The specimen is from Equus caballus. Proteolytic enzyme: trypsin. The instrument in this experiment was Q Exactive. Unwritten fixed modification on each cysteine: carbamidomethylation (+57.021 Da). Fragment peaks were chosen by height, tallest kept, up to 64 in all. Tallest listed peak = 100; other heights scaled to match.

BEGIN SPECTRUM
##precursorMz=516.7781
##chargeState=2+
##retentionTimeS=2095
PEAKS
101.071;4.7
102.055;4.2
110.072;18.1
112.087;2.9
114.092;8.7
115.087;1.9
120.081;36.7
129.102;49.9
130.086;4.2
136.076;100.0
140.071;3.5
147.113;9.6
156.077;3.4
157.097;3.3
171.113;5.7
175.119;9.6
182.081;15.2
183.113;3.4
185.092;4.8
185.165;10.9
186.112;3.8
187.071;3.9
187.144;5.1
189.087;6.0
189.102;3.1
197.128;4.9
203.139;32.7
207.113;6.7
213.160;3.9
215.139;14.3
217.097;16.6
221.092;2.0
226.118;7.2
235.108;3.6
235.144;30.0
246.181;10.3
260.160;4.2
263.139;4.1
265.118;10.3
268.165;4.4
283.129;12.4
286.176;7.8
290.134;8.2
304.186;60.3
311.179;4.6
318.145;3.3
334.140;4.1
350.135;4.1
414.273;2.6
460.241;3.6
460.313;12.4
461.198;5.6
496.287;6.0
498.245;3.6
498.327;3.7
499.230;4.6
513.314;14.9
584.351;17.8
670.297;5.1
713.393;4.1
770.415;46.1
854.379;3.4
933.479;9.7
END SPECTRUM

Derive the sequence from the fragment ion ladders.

Precursor m/z 516.7781, charge 2+, neutral mass 1031.542 Da.

y series, C-terminal residue first, counted from water plus a proton (19.018):
y1 175.119: +156.101 = R
y 513.314: +338.195 = a gap that this step does not resolve
y 584.351: +71.037 = A
y 713.393: +129.042 = E
y 770.415: +57.022 = G
y 933.479: +163.064 = Y
Interval from the last y ion to the full peptide (MH+): 99.07 = V

Result: VYGEA{338.195}R, incomplete where a mass is shown.

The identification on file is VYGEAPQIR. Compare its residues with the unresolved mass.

PQI weighs 338.195, for the gap of 338.195.
The peptide's calculated mass is 1031.540 Da.

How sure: 0.99
Annotated peaks: 175.12: y1 +R; 513.31: y4 +PQI; 584.35: y5 +A; 713.39: y6 +E; 770.42: y7 +G; 933.48: y8 +Y; 263.14: b2 +VY; 496.29: y4-NH3; 235.14: a2; 350.14: internal-YGE; 101.07: imm(Q); 102.06: imm(E); 112.09: imm(R-NH3); 136.08: imm(Y)